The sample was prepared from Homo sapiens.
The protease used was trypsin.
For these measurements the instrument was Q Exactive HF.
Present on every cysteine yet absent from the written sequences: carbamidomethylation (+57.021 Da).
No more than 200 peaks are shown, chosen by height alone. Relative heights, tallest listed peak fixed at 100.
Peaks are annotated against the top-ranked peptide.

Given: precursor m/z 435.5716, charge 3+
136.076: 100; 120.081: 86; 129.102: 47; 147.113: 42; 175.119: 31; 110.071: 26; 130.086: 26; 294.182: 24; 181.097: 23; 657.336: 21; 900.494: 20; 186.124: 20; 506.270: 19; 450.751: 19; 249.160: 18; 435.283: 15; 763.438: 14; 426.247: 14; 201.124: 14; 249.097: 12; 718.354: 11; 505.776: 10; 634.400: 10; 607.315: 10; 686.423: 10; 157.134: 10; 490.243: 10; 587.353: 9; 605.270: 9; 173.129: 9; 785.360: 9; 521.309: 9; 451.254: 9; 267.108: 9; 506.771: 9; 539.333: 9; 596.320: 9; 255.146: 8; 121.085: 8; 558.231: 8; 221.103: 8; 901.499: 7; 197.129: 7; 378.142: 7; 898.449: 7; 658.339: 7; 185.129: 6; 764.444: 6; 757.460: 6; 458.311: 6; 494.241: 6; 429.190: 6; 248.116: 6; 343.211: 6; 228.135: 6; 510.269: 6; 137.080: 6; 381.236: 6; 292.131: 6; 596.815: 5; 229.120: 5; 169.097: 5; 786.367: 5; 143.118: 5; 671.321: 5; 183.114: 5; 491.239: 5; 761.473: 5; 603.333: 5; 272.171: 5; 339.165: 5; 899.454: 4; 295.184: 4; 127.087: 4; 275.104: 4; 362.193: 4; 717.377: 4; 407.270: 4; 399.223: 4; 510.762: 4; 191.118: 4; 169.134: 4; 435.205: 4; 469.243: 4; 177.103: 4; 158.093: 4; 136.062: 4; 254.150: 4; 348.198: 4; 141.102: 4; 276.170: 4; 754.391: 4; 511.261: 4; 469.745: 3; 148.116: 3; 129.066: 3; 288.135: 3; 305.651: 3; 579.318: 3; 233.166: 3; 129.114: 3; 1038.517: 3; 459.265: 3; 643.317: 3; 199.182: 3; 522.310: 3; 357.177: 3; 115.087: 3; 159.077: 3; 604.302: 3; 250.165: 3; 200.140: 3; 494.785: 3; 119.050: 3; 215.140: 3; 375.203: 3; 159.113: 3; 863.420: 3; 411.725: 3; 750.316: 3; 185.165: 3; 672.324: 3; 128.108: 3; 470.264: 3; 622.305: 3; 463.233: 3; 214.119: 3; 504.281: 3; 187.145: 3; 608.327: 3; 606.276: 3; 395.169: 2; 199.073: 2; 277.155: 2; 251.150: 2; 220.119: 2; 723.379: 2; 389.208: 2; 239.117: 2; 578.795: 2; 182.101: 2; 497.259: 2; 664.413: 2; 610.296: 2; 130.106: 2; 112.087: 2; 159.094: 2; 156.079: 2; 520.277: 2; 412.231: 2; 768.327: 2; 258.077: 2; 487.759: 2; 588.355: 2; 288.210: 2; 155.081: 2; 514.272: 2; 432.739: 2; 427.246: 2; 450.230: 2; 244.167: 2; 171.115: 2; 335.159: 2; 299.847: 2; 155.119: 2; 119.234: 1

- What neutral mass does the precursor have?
  1303.693 Da, where the mass equals 3 times (m/z − 1.00728).

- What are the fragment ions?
  147.113 = y1, 294.182 = y2, 407.270 = y3, 521.309 = y4, 634.400 = y5, 763.438 = y6, 900.494 = y7, 450.751 = y7^2, 596.320 = y9^2, 277.155 = b2, 671.321 = b5, 898.449 = b7, 506.270 = b8^2, 129.102 = y1-18, 130.086 = y1-17, 276.170 = y2-18, 504.281 = y4-17, 505.776 = y8-18^2, 497.259 = b8-18^2, 249.160 = a2, 200.140 = int(IN-28), 228.135 = int(IN), 292.131 = int(YQ), 357.177 = int(EIN), 375.203 = int(NLF), 395.169 = int(QHE), 429.190 = int(YQH), 470.264 = int(EINL), 494.241 = int(HEIN), 558.231 = int(YQHE), 110.071 = immonium H, 120.081 = immonium F, 136.076 = immonium Y, 121.085 = immonium F+i, 130.106 = y1-18+i, 137.080 = immonium Y+i, 148.116 = y1+i, 250.165 = a2+i, 295.184 = y2+i, 451.254 = y7^2+i, 506.771 = b8^2+i, 522.310 = y4+i, 672.324 = b5+i, 764.444 = y6+i, 899.454 = b7+i, 901.499 = y7+i

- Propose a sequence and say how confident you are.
  LYQHEINLFK
Probability: 99%

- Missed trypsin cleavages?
  No site was missed.

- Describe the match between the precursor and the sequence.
  The deviation from the calculated m/z of 435.5714 is +0.4 ppm.

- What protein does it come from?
  CCAAT/enhancer-binding protein zeta (CEBPZ, Q03701), residues 212 to 221.

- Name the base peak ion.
  That's immonium Y at m/z 136.076, in other words the immonium ion of tyrosine.